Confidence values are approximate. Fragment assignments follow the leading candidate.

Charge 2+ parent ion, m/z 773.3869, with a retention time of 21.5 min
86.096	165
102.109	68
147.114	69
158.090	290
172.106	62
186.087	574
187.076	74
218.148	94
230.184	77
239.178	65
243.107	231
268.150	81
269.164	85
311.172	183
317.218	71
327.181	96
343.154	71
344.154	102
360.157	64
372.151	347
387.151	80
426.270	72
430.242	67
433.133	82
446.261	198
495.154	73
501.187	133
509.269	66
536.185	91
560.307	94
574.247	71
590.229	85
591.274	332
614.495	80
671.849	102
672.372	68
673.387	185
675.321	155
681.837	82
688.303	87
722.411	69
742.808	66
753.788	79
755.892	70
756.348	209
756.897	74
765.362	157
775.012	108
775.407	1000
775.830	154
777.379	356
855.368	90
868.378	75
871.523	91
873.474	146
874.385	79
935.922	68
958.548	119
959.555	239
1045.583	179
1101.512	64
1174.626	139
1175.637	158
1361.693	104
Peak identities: 147.114 (y1 +K), 218.148 (y2 +A), 317.218 (y3 +V), 446.261 (y4 +E), 560.307 (y5 +N), 673.387 (y6 +L), 871.523 (y8 +VV), 958.548 (y9 +S), 1045.583 (y10 +S), 1174.626 (y11 +E), 186.087 (b2 +NA), 243.107 (b3 +G), 372.151 (b4 +E), 501.187 (b5 +E), 671.849 (y13-H2O^2), 855.368 (b9-H2O), 158.090 (a2), 344.154 (a4), 387.151 (AGEE internal), 426.270 (VVLN internal), 86.096 (imm L/I), 1175.637 (y11 isotope)
Rank 1: NAGEESSVVLNEVAK (confidence 99%)
PTMs: none
Chemical formula: C64H108N18O26
Precursor error: -5.8 ppm
Intensity explained: 40%
Taxon: Methylotuvimicrobium alcaliphilum
Order not shown by the fragments: N1-A2

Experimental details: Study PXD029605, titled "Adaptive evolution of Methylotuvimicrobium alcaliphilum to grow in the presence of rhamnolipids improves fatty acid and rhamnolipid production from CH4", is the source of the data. The origin of the sample is Methylotuvimicrobium alcaliphilum 20Z. Batch cultures in 10 ml Pi medium (3% NaCl) under methane:air at 30°C; cells harvested at 24 and 48 h, stored at −80°C; whole-proteome digestion and LC-MS/MS per published protocol; label-free NSAF quantification. The sample: material: cells; medium: Pi medium with methane. For digestion, trypsin was used. The peptides were measured on 6550 iFunnel Q-TOF LC/MS.